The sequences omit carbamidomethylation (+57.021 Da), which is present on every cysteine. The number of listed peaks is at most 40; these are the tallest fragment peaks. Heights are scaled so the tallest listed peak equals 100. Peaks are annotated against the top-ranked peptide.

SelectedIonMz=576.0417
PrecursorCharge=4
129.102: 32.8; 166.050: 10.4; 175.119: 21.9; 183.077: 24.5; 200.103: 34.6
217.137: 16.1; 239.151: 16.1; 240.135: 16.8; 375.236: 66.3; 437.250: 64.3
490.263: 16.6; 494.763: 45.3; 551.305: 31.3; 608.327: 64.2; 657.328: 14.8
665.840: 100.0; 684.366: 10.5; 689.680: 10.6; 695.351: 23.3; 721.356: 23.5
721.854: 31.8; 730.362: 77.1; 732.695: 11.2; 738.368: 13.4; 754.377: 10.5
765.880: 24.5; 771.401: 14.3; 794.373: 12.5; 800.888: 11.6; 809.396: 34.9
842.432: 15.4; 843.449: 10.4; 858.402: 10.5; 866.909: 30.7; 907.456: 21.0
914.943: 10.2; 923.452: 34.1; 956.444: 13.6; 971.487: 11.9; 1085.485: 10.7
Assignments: 175.119: y1 +R; 375.236: y3 +TV; 490.263: y4 +N[Deamidated]; 437.250: y7++ +VQR; 494.763: y8++ +D; 551.305: y9++ +L; 608.327: y10++ +N; 665.840: y11++ +D; 730.362: y12++ +E; 765.880: y13++ +A; 809.396: y14++ +S; 866.909: y15++ +D; 923.452: y16++ +L; 200.103: b2 +AQ; 684.366: b6; 771.401: b7 +S; 842.432: b8 +A; 971.487: b9 +E; 721.356: y12-H2O++; 721.854: y12-NH3++; 800.888: y14-NH3++; 858.402: y15-NH3++; 914.943: y16-NH3++; 183.077: b2-NH3; 754.377: b7-NH3; 843.449: b8 isotope
Proposed peptides:
1) AQQKLDSAEDNLDVQRN[Deamidated]TVR [95%]
Calculated mass: 2300.1357 Da
Intensity explained: 79%
Measured neutral mass: 2300.138 Da
Order not fixed by the main ion series: A1-Q2, Q3-K4, V14-R16, T18-V19

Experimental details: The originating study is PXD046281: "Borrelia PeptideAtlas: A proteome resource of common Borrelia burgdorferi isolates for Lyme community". The sample was taken from Borreliella burgdorferi. The sample: run type: fraction series; strain: B31-5A4; extract: total proteome, high pH reversed-phase fractionation; fraction: fraction 7.